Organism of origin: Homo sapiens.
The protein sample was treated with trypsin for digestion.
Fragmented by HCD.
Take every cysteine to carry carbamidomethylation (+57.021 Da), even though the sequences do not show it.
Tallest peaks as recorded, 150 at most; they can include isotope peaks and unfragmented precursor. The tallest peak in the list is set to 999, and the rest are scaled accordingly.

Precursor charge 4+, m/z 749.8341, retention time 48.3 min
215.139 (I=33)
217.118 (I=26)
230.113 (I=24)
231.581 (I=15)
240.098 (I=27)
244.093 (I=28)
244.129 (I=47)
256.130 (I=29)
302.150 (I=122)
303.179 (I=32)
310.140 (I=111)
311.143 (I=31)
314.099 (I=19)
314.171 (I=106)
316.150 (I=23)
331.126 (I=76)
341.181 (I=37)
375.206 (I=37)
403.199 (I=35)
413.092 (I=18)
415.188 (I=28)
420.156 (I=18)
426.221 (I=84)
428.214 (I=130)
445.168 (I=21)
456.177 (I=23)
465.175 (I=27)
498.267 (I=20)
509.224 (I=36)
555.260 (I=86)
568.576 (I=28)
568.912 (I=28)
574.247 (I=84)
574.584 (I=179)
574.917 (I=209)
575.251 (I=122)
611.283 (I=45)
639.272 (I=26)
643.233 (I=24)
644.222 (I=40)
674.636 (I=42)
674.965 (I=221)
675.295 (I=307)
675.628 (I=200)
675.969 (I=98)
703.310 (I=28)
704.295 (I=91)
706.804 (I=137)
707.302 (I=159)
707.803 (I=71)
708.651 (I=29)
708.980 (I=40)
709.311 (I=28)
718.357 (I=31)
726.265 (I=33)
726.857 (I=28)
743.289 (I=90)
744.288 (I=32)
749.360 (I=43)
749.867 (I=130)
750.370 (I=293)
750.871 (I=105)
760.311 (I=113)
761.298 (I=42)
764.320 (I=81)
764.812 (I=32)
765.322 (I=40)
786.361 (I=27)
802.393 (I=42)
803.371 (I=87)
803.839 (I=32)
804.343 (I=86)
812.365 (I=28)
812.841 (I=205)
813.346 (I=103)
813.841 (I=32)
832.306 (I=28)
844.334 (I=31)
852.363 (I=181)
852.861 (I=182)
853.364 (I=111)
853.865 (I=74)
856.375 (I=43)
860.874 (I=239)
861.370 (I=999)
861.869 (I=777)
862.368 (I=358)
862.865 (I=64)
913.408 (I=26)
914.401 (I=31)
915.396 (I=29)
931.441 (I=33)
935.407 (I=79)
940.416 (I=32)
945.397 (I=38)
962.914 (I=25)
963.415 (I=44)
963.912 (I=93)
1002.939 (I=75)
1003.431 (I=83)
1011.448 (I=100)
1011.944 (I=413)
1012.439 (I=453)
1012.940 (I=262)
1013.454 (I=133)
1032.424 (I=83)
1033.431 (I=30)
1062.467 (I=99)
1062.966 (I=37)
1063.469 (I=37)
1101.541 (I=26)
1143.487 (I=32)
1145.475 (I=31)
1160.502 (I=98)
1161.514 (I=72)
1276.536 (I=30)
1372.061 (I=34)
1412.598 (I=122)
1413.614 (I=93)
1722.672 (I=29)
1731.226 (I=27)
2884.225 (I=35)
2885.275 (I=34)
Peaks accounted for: 215.139 int. IT | 244.093 int. NE | 256.130 int. TPG | 302.150 int. PGF | 310.140 int. PPN[Deamidated] | 311.143 int. PPN[Deamidated] 13C | 314.099 b3-NH3 | 316.150 int. SEV | 331.126 b3 | 403.199 int. TPGF | 415.188 y6-NH3^2 | 426.221 y3 | 445.168 b4 | 465.175 int. PN[Deamidated]HD | 555.260 y4 | 574.584 y14^3 | 574.917 y14^3 13C | 575.251 y14^3 13C2 | 611.283 int. PGFPPN[Deamidated] | 643.233 b6-H2O | 644.222 b6-NH3 | 674.965 y17^3 | 675.295 y17^3 13C | 675.628 y17^3 13C2 | 675.969 y17^3 13C3 | 706.804 y11^2 | 707.302 y11^2 13C | 707.803 y11^2 13C2 | 708.651 y18^3 | 708.980 y18^3 13C | 709.311 y18^3 13C2 | 743.289 b7-NH3 | 744.288 b7-NH3 13C | 760.311 b7 | 764.320 y12^2 | 803.839 y13-H2O^2 | 812.841 y13^2 | 813.346 y13^2 13C | 813.841 y13^2 13C2 | 852.363 y14-H2O^2 | 852.861 y14-H2O^2 13C | 853.364 y14-H2O^2 13C2 | 853.865 y14-H2O^2 13C3 | 856.375 b8-NH3 | 861.370 y14^2 | 861.869 y14^2 13C | 862.368 y14^2 13C2 | 862.865 y14^2 13C3 | 963.415 y16^2 | 963.912 y16^2 13C | 1002.939 b19-NH3^2 | 1011.448 b19^2 | 1011.944 y17^2 | 1012.439 y17^2 13C | 1012.940 y17^2 13C2 | 1062.467 y18^2 | 1062.966 y18^2 13C | 1063.469 y18^2 13C2 | 1143.487 y9-NH3 | 1160.502 y9 | 1161.514 y9 13C | 1412.598 y11
Hits:
1) SNENSEVITPGFPPN[Deamidated]HDQGEQYEHNR: 98%
Theoretical neutral mass: 2995.2969 Da; Precursor error: +3.5 ppm; Matched intensity: 71%; Cleavages seen: 14 of 25; Neutral mass: 2995.307 Da; Residues whose order the peaks leave open: S1-E3, S5-V7, G11-F12, H16-D17, Q18-G19, E20-Y22, H24-R26